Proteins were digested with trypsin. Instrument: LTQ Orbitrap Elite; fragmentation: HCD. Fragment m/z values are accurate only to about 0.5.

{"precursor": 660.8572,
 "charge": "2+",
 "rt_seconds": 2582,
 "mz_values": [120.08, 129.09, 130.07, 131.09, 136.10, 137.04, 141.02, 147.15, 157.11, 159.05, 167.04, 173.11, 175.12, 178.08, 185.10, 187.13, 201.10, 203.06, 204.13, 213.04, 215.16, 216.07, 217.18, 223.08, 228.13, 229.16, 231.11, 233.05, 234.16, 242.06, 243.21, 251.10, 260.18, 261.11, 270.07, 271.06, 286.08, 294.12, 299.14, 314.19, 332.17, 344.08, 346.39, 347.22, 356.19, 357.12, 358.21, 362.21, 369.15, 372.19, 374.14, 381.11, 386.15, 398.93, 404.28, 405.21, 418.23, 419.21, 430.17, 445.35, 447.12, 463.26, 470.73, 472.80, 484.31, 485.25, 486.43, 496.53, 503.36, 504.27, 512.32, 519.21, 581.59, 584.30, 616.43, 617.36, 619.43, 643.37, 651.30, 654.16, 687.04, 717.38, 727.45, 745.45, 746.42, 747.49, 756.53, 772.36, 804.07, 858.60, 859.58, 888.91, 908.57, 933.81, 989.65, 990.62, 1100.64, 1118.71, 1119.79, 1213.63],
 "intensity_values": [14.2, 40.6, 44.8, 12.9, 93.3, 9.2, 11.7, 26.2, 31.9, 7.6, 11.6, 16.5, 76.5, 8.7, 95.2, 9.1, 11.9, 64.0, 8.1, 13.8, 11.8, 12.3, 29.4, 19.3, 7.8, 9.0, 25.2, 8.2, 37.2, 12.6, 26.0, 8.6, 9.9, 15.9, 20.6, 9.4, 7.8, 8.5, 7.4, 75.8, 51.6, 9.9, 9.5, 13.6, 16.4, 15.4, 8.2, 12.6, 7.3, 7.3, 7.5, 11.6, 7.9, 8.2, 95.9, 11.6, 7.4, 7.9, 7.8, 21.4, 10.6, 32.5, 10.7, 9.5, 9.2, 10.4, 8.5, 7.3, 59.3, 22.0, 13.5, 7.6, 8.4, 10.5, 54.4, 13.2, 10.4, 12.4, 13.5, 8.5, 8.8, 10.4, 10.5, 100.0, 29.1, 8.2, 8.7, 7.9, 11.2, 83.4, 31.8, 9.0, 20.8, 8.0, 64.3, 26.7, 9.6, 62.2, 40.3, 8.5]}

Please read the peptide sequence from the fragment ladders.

The precursor appears at m/z 660.8572 with charge 2+; its neutral mass is 1319.700 Da.

From the C-terminus, the y series, with water plus one proton (19.018) as its origin:
y1 147.15: +128.13 = K/Q
y2 234.16: +87.01 = S
y3 347.22: +113.06 = L/I
y4 404.28: +57.06 = G
y5 503.36: +99.08 = V
y6 616.43: +113.07 = L/I
y7 745.45: +129.02 = E
y8 858.60: +113.15 = L/I
y9 989.65: +131.05 = M
y10 1118.71: +129.06 = E
Taking the last y ion from MH+ leaves 202.00 = a mass that would fit A + M, or C + V, or D + S, or T + T

Start at 1.007 (a proton) and follow the b series from the N-terminus:
b2 203.06: +202.05 = a mass that would fit A + M, or C + V, or D + S, or T + T
b3 332.17: +129.11 = E
b4 463.26: +131.09 = M

Result: [202.05 Da]EMLELVGLS(K/Q), incomplete where a mass is shown. Any L could be I.

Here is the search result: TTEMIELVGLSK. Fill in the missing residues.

202.05 = TT (calculated 202.095)
The whole peptide comes to 1319.701 Da, against 1319.700 measured.

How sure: very strong
Fragment annotation: y1-H2O (129.09) | y1-NH3 (130.07) | y1 (147.15) | a2 (175.12) | b2-H2O (185.10) | b2 (203.06) | y2-NH3 (217.18) | y2 (234.16) | b3-H2O (314.19) | b3 (332.17) | y3 (347.22) | y4-H2O (386.15) | y4 (404.28) | y4 isotope (405.21) | b4 (463.26) | y5 (503.36) | y5 isotope (504.27) | y6 (616.43) | y6 isotope (617.36) | y7-H2O (727.45) | y7 (745.45) | y7 isotope (746.42) | y8 (858.60) | y8 isotope (859.58) | y9 (989.65) | y9 isotope (990.62) | y10-H2O (1100.64) | y10 (1118.71) | y10 isotope (1119.79)